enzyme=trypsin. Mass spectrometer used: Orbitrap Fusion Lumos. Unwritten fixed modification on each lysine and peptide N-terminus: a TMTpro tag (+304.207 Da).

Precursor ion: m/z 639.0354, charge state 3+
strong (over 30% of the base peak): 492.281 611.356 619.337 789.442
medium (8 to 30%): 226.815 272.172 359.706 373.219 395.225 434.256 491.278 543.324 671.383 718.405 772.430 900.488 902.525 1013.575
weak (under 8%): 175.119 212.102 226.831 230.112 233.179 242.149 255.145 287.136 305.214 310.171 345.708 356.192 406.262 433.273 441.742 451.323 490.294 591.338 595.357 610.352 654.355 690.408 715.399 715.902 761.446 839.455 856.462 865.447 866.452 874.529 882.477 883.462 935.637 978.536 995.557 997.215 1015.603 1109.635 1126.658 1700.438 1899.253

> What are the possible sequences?
QGEVAILQTQGLTPR (confidence 0.99)

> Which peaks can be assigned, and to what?
175.12 y1
272.17 y2
373.22 y3
543.32 y5
671.38 y6
772.43 y7
900.49 y8
1013.58 y9
1126.66 y10
433.27 b1
490.29 b2
619.34 b3
718.41 b4
789.44 b5
902.53 b6
1015.60 b7
255.15 y2-NH3
356.19 y3-NH3
654.36 y6-NH3
882.48 y8-H2O
883.46 y8-NH3
441.74 y8-H2O^2
995.56 y9-H2O
1109.64 y10-NH3
591.34 a3
690.41 a4
761.45 a5
874.53 a6
212.10 internal QT-H2O
230.11 internal QT
242.15 internal LQ
287.14 internal TQG
305.21 cleaved tag

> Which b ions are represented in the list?
b1, b2, b3, b4, b5, b6 and b7.

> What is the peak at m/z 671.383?
The ion observed at m/z 671.383 is y6. It represents the last 6 residues (QGLTPR), charge 1+.